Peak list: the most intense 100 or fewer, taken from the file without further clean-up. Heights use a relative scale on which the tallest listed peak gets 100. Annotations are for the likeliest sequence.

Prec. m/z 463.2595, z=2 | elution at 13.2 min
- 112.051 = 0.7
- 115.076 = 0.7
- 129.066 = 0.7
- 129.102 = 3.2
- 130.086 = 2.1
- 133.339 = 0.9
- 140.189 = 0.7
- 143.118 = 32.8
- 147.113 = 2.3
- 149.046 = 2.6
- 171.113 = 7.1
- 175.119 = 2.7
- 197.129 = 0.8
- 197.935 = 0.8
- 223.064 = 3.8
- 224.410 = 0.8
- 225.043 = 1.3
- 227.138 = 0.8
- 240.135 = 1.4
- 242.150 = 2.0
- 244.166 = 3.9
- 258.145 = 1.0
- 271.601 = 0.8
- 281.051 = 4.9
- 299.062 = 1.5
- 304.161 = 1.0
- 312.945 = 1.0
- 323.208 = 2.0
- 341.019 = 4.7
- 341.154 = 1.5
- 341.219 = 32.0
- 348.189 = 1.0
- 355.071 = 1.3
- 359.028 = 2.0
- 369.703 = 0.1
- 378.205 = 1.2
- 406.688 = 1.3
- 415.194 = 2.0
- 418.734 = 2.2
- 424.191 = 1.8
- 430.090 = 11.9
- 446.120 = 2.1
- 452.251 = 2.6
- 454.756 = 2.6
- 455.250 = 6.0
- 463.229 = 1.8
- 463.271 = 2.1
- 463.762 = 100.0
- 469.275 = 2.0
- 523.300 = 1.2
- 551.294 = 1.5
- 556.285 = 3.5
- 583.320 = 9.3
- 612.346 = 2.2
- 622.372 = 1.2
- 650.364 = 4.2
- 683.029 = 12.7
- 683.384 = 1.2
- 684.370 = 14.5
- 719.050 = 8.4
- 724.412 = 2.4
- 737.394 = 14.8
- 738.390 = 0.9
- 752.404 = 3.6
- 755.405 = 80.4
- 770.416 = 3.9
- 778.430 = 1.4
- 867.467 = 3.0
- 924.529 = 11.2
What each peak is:
mz,ion
129.102,y1-H2O
130.086,y1-NH3
143.118,a2
147.113,y1
171.113,b2
227.138,y2-NH3
242.150,b3
244.166,y2
323.208,y3-H2O
341.219,y3
378.205,y7++
415.194,int. ATNQ
418.734,y8-H2O++
452.251,y4-NH3
469.275,y4
583.320,y5
684.370,y6
737.394,y7-H2O
755.405,y7
Rank 1: AVATNQPPK (very strong, 99%)
Modifications: none
Source protein: Breast cancer anti-estrogen resistance protein 1 (BCAR1, P56945)
Residues: 768-776
Taxon: Homo sapiens
Order not fixed by the main ion series: A1-V2

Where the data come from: In terms of species, the sample is from Homo sapiens. The sample: material: primary tumor tissue (colon); clinical group: gastrointestinal stromal tumor; extract: HLA class I peptides (W6/32 immunoprecipitation). Which protease was used? None; the peptides were measured undigested. The instrument in this experiment was Orbitrap Ascend.